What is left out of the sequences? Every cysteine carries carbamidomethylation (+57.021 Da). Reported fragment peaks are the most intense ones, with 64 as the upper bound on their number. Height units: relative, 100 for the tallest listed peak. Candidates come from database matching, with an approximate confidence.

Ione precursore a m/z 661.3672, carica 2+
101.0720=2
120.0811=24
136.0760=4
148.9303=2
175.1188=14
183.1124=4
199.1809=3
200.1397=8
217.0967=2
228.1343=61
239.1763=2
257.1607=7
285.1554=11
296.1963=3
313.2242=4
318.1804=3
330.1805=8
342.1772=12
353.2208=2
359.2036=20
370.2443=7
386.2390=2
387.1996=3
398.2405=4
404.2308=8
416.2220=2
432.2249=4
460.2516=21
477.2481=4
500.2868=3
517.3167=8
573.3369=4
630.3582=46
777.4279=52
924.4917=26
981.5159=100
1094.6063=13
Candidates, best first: {"GGLLGFFGITPSR": "99%"}
Mods: none
Cleavages seen: 9 of 12
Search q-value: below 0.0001
Residues the ladder does not order: G1-L3, P11-S12
Peak assignments: 120.08 = F immonium; 175.12 = y1; 200.14 = a3; 228.13 = b3; 318.18 = int LGF; 342.18 = y3-NH3; 359.20 = y3; 370.24 = a5; 398.24 = b5; 460.25 = y4; 573.34 = y5; 630.36 = y6; 777.43 = y7; 924.49 = y8; 981.52 = y9; 1094.61 = y10

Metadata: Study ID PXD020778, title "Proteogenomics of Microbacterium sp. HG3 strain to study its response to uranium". Sampled organism(s): Microbacterium sp. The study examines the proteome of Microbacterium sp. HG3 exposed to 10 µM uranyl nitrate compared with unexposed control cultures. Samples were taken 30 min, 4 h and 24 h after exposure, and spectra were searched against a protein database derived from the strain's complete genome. The sample: strain: HG3. The digesting enzyme was trypsin. Tandem mass spectra were obtained on Q Exactive HF.